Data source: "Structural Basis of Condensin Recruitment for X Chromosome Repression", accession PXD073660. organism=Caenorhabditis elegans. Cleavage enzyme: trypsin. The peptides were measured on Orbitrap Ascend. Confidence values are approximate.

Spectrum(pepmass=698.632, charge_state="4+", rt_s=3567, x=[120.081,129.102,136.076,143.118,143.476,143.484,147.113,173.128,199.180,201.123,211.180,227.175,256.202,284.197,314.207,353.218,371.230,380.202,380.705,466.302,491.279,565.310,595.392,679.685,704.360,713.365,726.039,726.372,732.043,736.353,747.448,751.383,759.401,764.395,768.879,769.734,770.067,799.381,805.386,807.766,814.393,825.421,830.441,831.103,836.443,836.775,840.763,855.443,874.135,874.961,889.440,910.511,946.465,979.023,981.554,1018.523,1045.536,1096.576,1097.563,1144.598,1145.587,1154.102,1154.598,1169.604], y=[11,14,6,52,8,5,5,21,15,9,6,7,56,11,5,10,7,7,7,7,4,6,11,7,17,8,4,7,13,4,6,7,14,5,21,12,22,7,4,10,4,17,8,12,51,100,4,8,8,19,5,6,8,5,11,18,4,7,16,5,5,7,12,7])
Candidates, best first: no reliable match
Precursor neutral mass: 2790.499 Da